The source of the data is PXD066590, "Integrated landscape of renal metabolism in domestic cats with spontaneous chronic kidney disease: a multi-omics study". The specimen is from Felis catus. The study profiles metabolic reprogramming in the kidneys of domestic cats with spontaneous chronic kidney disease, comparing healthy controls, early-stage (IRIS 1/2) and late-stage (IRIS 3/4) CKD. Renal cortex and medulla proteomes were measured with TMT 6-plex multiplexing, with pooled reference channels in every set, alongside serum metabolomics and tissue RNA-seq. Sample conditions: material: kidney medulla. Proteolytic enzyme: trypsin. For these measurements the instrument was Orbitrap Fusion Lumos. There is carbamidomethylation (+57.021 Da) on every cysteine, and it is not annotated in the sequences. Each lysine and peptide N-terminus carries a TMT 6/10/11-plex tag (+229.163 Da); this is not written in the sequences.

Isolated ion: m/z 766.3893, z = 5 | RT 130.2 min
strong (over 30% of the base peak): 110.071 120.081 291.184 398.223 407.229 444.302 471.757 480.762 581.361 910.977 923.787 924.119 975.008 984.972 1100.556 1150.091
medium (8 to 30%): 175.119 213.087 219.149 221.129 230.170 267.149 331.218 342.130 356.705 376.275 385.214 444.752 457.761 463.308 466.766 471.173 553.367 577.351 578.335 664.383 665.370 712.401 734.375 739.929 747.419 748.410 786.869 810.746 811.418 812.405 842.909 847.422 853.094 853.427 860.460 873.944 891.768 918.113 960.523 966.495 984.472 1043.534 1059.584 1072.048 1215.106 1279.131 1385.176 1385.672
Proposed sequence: TIHMTFVPDEEVGGHQGMELFVQRPEFQALR
Confidence: high, 99%
Formula: C168[13C]4H264N45[15N]O49S2
Theoretical neutral mass: 3826.9126 Da
Precursor error: -0.7 ppm
Explained intensity: 70%
Cleavages seen: 16 of 30
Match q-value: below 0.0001
Protein: N-acyl-aliphatic-L-amino acid amidohydrolase (GFUS, A0ABI8A0W7)
Position in protein: 188-218
Protein's organism: Felis catus
Peak annotations: 110.071 = immonium H | 120.081 = immonium F | 175.119 = y1 | 213.087 = internal-PD | 230.170 = tag ion | 291.184 = b3++ | 331.218 = b1 | 342.130 = internal-PDE | 356.705 = b4++ | 398.223 = b5-H2O++ | 407.229 = b5++ | 444.302 = b2 | 471.173 = internal-PDEE | 471.757 = b6-H2O++ | 480.762 = b6++ | 553.367 = a3 | 581.361 = b3 | 712.401 = b4 | 853.094 = y22+++ | 853.427 = y22+++ isotope | 860.460 = y7 | 910.977 = y15++ | 923.787 = y24+++ | 924.119 = y24+++ isotope | 960.523 = b6 | 966.495 = y16-NH3++ | 975.008 = y16++ | 1043.534 = y17++ | 1059.584 = b7 | 1072.048 = y18++ | 1100.556 = y19++ | 1150.091 = y20++ | 1279.131 = y22++ | 1385.176 = y24++ | 1385.672 = y24++ isotope